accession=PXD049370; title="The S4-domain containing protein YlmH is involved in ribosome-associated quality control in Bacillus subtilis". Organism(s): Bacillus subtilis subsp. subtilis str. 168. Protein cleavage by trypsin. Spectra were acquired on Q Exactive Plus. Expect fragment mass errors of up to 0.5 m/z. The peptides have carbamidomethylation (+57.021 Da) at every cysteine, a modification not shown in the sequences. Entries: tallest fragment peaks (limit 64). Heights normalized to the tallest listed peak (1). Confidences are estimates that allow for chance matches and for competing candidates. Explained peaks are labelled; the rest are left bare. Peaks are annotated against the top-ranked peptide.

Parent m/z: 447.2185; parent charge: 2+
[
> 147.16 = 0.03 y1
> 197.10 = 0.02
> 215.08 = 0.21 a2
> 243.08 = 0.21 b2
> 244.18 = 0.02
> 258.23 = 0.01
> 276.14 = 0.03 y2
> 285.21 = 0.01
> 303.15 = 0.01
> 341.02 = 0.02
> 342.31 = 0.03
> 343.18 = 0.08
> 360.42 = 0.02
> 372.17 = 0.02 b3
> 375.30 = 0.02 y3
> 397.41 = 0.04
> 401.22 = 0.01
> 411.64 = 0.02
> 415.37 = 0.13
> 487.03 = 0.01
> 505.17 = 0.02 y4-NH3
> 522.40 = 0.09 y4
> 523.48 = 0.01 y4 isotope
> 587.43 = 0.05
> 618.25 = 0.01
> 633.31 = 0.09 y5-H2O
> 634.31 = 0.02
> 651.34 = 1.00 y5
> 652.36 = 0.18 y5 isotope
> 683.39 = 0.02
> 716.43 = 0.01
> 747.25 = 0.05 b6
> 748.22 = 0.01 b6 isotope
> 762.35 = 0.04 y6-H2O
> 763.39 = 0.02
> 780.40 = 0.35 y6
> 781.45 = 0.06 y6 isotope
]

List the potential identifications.
1. IEEM[+15.9949]VEK, firm